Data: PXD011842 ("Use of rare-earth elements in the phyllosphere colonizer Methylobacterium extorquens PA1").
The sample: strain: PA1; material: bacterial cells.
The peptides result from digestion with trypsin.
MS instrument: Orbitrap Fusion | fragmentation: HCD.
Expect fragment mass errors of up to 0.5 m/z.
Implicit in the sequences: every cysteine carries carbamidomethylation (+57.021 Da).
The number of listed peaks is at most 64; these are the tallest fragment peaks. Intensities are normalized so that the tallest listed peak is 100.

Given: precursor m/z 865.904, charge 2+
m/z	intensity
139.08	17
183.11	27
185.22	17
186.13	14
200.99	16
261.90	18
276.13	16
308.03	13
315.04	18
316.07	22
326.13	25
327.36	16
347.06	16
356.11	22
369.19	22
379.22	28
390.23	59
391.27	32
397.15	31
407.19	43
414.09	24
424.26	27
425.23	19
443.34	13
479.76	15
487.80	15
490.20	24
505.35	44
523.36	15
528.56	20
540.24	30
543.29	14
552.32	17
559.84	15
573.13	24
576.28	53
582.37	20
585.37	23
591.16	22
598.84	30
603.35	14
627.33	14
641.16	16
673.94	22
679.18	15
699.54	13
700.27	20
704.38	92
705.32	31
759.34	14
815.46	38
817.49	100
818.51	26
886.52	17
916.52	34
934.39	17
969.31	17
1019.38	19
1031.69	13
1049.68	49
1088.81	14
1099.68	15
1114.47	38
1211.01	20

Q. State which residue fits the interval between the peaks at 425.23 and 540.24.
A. They sit 115.01 apart, and that matches aspartate (D) (residue mass 115.03).

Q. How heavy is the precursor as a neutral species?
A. 1729.793 Da, which is the difference m/z − 1.00728 multiplied by 2.

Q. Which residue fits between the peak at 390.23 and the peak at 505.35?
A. They sit 115.12 apart, and that matches aspartate (D) (residue mass 115.03).

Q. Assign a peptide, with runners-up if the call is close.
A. {"[Gln->pyro-Glu]-QITVDCDVIQADGGTR": "firm, 99%"}

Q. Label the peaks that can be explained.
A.
276.13	y2+
326.13	b3+
390.23	y4+
407.19	b4-H2O+
425.23	b4+
505.35	y5+
523.36	b5-NH3+
540.24	b5+
576.28	y6+
700.27	b6+
704.38	y7+
705.32	y7+ 13C
815.46	b7+
817.49	y8+
818.51	y8+ 13C
916.52	y9+
1031.69	y10+

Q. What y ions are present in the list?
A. y2, y4, y5, y6, y7, y8, y9 and y10.

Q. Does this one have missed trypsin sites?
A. No site was missed.

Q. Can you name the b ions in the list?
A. b3, b4, b5, b6 and b7.